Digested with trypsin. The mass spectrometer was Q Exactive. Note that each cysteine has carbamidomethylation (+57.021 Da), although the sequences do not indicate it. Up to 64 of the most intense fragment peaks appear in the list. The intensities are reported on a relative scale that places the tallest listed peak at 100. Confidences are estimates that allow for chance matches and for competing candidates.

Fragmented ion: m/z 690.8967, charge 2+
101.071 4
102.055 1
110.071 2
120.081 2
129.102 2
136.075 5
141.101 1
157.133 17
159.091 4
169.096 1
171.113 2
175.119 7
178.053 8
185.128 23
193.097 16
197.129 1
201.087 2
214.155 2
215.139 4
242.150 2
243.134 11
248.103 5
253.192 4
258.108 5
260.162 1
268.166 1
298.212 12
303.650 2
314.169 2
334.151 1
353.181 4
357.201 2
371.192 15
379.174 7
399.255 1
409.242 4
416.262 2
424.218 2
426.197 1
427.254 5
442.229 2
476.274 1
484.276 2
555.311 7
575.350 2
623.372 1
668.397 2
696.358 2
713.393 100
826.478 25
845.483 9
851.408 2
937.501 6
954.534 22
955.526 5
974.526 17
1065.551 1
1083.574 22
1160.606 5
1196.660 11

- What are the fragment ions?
  175.12: y1 +R
416.26: y3 +QL
713.39: y6 +PAE
357.20: y6(2+)
826.48: y7 +L
954.53: y8 +Q
1083.57: y9 +E
1196.66: y10 +L
185.13: b2 +AI
298.21: b3 +L
427.25: b4 +E
555.31: b5 +Q
668.40: b6 +L
937.50: y8-NH3
409.24: b4-H2O
157.13: a2
141.10: PA-CO internal
169.10: PA internal
201.09: AE internal
214.16: QL-CO internal
215.14: LE-CO internal
242.15: QL internal
243.13: LE internal
258.11: EQ internal
353.18: LEQ-H2O internal
371.19: LEQ internal
426.20: PAEQ internal
442.23: AEQL internal
484.28: ILEQ internal
101.07: imm(Q)
102.06: imm(E)

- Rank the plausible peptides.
  AILEQLPAEQLR
ID confidence: very strong

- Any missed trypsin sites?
  Missed sites: 0.

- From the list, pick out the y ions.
  y1, y3, y6, y7, y8, y9 and y10.

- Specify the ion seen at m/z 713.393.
  m/z 713.393, ion y6, the last 6 residues (PAEQLR), charge 1+.